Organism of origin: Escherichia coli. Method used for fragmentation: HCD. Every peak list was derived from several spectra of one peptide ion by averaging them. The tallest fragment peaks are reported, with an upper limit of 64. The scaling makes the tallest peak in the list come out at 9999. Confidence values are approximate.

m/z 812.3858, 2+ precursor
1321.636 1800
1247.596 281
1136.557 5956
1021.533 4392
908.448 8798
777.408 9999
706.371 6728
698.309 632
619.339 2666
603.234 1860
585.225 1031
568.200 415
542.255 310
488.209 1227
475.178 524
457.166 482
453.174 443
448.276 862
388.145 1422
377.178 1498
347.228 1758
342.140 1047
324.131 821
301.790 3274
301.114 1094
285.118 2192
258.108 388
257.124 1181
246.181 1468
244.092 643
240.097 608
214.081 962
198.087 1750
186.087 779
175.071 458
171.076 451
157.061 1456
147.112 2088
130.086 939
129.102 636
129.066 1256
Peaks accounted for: y1 +K 147.112 | y2 +V 246.181 | y3 +T 347.228 | y4 +T 448.276 | y6 +GN 619.339 | y7 +S 706.371 | y8 +A 777.408 | y9 +M 908.448 | y10 +L 1021.533 | y11 +D 1136.557 | y13 +GQ 1321.636 | b2 +AG 129.066 | b6 488.209 | b7 +D 603.234 | y1-H2O 129.102 | y1-NH3 130.086 | y12-NH3 1247.596 | b3-H2O 198.087 | b4-H2O 285.118 | b5-H2O 342.140 | b7-H2O 585.225 | b8-H2O 698.309 | internal-SS-H2O 157.061 | internal-SS 175.071 | internal-GQ 186.087 | internal-QD 244.092 | internal-GQD 301.114 | internal-SGQD 388.145
What it could be:
* AGSSGQDLMASGNTTVK	0.99
Source protein: Pilin (traA, P04737)
Position in protein: 52-68
Species: Escherichia coli
Order taken from the database: A1-G2, G5-Q6, G12-N13